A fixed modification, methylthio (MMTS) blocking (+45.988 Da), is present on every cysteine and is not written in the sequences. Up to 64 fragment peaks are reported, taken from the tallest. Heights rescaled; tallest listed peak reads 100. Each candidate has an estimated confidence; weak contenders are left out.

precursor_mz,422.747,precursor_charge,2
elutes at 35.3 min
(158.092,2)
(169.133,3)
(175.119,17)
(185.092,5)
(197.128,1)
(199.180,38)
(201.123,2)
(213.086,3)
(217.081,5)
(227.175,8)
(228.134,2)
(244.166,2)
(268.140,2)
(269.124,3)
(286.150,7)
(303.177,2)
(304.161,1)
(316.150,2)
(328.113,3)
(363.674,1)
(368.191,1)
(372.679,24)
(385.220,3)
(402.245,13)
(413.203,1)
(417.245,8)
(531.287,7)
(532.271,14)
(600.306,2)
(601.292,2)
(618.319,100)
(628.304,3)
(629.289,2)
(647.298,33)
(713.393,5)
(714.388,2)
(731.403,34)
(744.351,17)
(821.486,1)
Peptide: ILSEVQR, probability 99%
Formula: C36H65N11O12; Precursor neutral mass: 843.479 Da; Order not shown by the fragments: none
Labelled peaks: y1 175.12 | y2 303.18 | y3 402.25 | y4 531.29 | y5 618.32 | y6 731.40 | b2 227.18 | y1-NH3 158.09 | y2-NH3 286.15 | y3-NH3 385.22 | y5-H2O 600.31 | y5-NH3 601.29 | y6-H2O 713.39 | a2 199.18 | internal LS 201.12 | internal SE 217.08 | internal VQ 228.13 | internal SEV 316.15
Apparently also in the isolation window: VPDDLER [z=2] - b2 197.13 | y2 304.16 | y3 417.25 | y4 532.27 | y5 647.30 | y6 744.35

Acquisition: In terms of species, the sample is from Marchantia polymorpha. Proteolysis was carried out with trypsin. Note that the data were acquired on Orbitrap Exploris 480 with HCD fragmentation.